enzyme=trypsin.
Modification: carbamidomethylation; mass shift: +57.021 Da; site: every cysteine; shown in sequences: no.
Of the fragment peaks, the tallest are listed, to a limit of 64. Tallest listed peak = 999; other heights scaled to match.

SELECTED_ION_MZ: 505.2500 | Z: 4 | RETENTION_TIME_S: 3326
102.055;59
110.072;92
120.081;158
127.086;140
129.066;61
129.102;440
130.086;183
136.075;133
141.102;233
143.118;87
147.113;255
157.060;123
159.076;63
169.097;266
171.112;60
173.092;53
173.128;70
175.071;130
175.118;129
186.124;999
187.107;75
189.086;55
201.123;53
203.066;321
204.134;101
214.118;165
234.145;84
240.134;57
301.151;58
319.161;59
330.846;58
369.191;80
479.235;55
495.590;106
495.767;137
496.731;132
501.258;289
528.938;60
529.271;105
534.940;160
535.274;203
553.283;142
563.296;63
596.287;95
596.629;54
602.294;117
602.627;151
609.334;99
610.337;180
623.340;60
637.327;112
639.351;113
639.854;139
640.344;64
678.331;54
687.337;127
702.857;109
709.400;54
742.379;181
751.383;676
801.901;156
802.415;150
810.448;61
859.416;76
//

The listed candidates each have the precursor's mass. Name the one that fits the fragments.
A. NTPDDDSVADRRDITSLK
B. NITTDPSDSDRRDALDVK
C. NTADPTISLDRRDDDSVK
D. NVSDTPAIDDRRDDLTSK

Option D. Match counts for b and y ions: 1 for A, 1 for B, 1 for C and 16 for D.

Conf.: 0.99
Peak labels:
129.10,y1-H2O
130.09,y1-NH3
141.10,int PA-CO
147.11,y1
169.10,int PA
175.07,int SD-CO
186.12,a2
187.11,int VS
189.09,int TS
203.07,int SD
214.12,b2
234.15,y2
301.15,b3
330.85,y8(3+)
369.19,y9(3+)
495.77,y8(2+)
501.26,y13(3+)
534.94,y14(3+)
535.27,y14(3+)+i
553.28,y9(2+)
602.29,y16(3+)
602.63,y16(3+)+i
678.33,y6
702.86,y12(2+)
742.38,y13-H2O(2+)
751.38,y13(2+)
801.90,y14(2+)
859.42,y15(2+)